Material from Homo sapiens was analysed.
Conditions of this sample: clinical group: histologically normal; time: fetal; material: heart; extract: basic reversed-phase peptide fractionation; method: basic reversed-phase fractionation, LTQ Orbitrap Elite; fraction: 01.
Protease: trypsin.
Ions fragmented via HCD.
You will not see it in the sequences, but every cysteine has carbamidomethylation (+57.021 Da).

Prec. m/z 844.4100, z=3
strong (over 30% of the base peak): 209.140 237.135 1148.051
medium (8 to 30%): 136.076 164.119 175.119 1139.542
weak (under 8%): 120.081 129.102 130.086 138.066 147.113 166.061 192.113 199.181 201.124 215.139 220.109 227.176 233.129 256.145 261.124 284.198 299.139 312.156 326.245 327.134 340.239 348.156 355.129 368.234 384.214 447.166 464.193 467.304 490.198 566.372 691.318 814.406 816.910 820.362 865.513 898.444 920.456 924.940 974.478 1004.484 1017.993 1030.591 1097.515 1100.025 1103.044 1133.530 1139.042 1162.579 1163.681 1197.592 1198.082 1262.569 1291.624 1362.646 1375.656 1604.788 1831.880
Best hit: HVPYSVSETRLEEALENLCER [0.99]
Chemical formula: C107H171N31O38S
Monoisotopic mass: 2530.2122 Da
Bonds covered: 14 of 20
Organism: Homo sapiens
Ion assignments: y19^2 at 1148.051, a2 at 209.140, b2 at 237.135, imm. Y at 136.076, b10-NH3 at 1139.542, y1 at 175.119, int. PY-CO at 233.129, y5 at 691.318, int. PY at 261.124, y17^2 at 1017.993, y13^2 at 816.910, y9 at 1133.530, y19-H2O^2 at 1139.042, y8 at 1004.484, y20^2 at 1197.592, int. PYS at 348.156, y6 at 820.362, y11 at 1375.656, y3-NH3 at 447.166, y16^2 at 974.478, y3 at 464.193, y10 at 1262.569, y15^2 at 924.940